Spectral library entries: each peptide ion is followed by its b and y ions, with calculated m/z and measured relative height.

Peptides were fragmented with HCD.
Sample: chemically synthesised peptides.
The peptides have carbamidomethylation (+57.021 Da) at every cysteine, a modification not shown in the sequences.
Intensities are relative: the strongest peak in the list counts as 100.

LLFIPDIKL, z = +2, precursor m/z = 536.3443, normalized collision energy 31
227.175	63 b2
260.197	23 y2
293.184	4 y5++
373.281	24 y3
374.244	28 b3
488.308	4 y4
585.361	100 y5
698.445	24 y6
845.513	58 y7
958.597	9 y8

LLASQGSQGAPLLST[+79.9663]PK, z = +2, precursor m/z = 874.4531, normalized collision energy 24
227.175	26 b2
244.166	15 y2
298.213	18 b3
385.245	13 b4
425.180	12 y3
512.212	20 y4
513.303	23 b5
570.325	15 b6
625.296	15 y5
682.334	28 y13++
725.851	52 y14++
761.369	47 y15++
785.415	13 b8
835.432	100 y7
842.437	20 b9
906.470	26 y8
913.474	36 b10
963.491	96 y9
1178.582	29 y11
1235.603	99 y12

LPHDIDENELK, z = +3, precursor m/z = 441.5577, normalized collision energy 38
147.113	100 y1
174.605	1 b3++
211.144	8 b2
232.119	17 b4++
260.197	64 y2
346.174	4 b6++
348.203	12 b3
389.239	12 y3
463.230	55 b4
503.282	23 y4
556.765	27 y9++
576.314	5 b5
605.291	4 y10++
632.325	16 y5
691.341	7 b6
747.352	15 y6
820.384	2 b7
860.436	9 y7
934.427	1 b8
975.463	18 y8
1112.522	5 y9

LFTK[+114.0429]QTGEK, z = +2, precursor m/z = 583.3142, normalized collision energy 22
147.113	13 y1
261.160	41 b2
333.177	12 y3
362.207	6 b3
434.225	12 y4
453.238	74 y7++
526.772	58 y8++
562.283	14 y5
604.345	7 b4
732.404	7 b5
804.421	21 y6
833.452	9 b6
890.473	7 b7
905.469	100 y7
1019.516	12 b8
1052.537	7 y8

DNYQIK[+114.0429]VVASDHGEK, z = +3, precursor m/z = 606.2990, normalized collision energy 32
147.113	14 y1
230.077	47 b2
333.177	11 y3
372.170	9 y7++
393.140	16 b3
470.236	39 y4
471.238	7 y9++
521.199	18 b4
585.263	8 y5
592.307	13 y10++
634.283	16 b5
648.849	17 y11++
672.295	44 y6
743.332	100 y7
794.410	8 y13++
842.400	75 y8
876.421	7 b6
941.469	43 y9
975.489	5 b7
1183.607	6 y10

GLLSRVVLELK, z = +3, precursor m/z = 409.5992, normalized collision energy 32
147.113	52 y1
171.113	26 b2
260.197	62 y2
284.197	1 b3
371.229	9 b4
389.239	5 y3
428.784	1 y7++
472.300	38 y8++
502.324	9 y4
528.842	100 y9++
601.392	3 y5
626.398	3 b6
700.460	2 y6
725.467	1 b7

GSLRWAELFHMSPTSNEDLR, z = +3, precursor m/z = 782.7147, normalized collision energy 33
175.119	17 y1
258.145	2 b3
288.203	93 y2
403.230	5 y3
414.246	5 b4
457.248	5 b8++
466.228	5 y8++
509.744	1 y9++
530.782	4 b9++
599.312	57 b10++
600.325	13 b5
643.793	13 y11++
664.832	14 b11++
671.362	2 b6
708.348	26 b12++
717.328	3 y12++
733.348	6 y6
800.405	26 b7
807.398	2 b14++
834.395	11 y7
913.489	35 b8
931.448	80 y8
1018.480	77 y9
1029.971	11 b18++
1060.557	100 b9
1086.513	2 b19++
1149.521	46 y10
1197.616	9 b10
1286.579	5 y11
1328.657	6 b11
1415.689	2 b12

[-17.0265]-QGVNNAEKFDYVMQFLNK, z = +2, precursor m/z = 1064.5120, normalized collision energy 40
147.113	25 y1
169.061	3 b2
261.156	91 y2
268.129	18 b3
374.240	28 y3
382.172	29 b4
496.215	69 b5
521.308	24 y4
543.746	4 b10++
567.252	100 b6
649.367	8 y5
696.295	16 b7
780.407	15 y6
781.390	3 y12++
824.390	3 b8
879.476	5 y7
971.458	10 b9
1042.539	3 y8
1086.485	45 b10
1157.566	3 y9
1249.548	14 b11
1304.634	3 y10
1348.617	5 b12
1432.729	2 y11
1479.657	3 b13
1607.716	2 b14

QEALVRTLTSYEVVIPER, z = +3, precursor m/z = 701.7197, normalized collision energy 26
175.119	6 y1
201.111	2 y3++
257.653	3 y4++
258.108	14 b2
304.162	1 y2
329.146	5 b3
356.721	4 y6++
401.214	67 y3
421.243	2 y7++
442.230	3 b4
456.269	2 b8++
502.774	2 y8++
506.793	5 b9++
514.298	63 y4
541.298	10 b5
550.309	4 b10++
613.367	100 y5
631.841	3 b11++
696.362	45 b12++
712.435	65 y6
745.896	16 b13++
781.930	11 y13++
795.430	12 b14++
798.447	2 b7
831.465	19 y14++
841.478	43 y7
851.972	1 b15++
888.007	22 y15++
911.531	7 b8
923.525	62 y16++
988.047	8 y17++
1004.541	11 y8
1012.579	5 b9
1091.573	10 y9
1099.611	7 b10
1192.621	8 y10
1262.674	7 b11
1391.717	9 b12
1490.785	3 b13

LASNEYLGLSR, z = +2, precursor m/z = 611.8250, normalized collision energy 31
175.119	28 y1
185.128	76 b2
262.151	25 y2
272.160	13 b3
375.235	8 y3
386.203	3 b4
432.257	88 y4
476.248	3 y8++
515.246	7 b5
519.764	3 y9++
545.341	69 y5
555.283	2 y10++
678.309	4 b6
708.404	87 y6
837.446	37 y7
951.489	32 y8
1038.521	100 y9
1109.559	30 y10

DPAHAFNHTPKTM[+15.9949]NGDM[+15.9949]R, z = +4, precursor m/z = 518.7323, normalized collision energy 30
175.119	3 y1
213.087	25 b2
284.124	13 b3
322.154	79 y2
421.183	11 b4
437.181	11 y3
440.533	10 y11+++
445.699	26 b8++
492.220	16 b5
492.716	9 y8++
496.223	26 b9++
541.242	100 y9++
545.916	9 b15+++
551.249	16 y14+++
584.258	10 b16+++
591.766	33 y10++
596.935	27 y15+++
608.246	12 y5
620.614	28 y16+++
639.289	11 b6
753.331	20 b7
790.851	3 y13++
826.369	4 y14++
856.329	9 y7

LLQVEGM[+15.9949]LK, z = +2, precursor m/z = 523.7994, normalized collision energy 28
147.113	7 y1
227.175	49 b2
260.197	6 y2
297.152	2 y5++
355.234	28 b3
407.232	3 y3
410.715	22 y7++
454.302	5 b4
464.254	40 y4
467.257	16 y8++
593.296	58 y5
692.365	98 y6
820.423	100 y7
933.507	16 y8

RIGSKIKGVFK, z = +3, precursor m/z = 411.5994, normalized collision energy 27
147.113	35 y1
270.192	3 b2
271.674	5 b5++
289.687	10 y5++
294.181	18 y2
327.214	5 b3
328.216	18 b6++
346.229	18 y6++
392.264	30 b7++
393.250	2 y3
414.246	23 b4
420.774	7 b8++
450.271	49 y4
470.309	36 b9++
482.303	2 y9++
542.341	67 b5
543.843	100 b10++
578.366	55 y5
655.425	25 b6
691.450	14 y6
783.520	5 b7

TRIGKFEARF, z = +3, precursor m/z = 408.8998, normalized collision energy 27
166.086	5 y1
186.124	10 b3++
258.156	15 b2
278.682	7 b5++
322.187	2 y2
335.171	24 y5++
352.216	34 b6++
371.240	7 b3
393.224	66 y3
399.219	5 y6++
416.737	10 b7++
427.730	2 y7++
428.262	37 b4
484.272	7 y8++
522.267	100 y4
556.357	66 b5
669.336	49 y5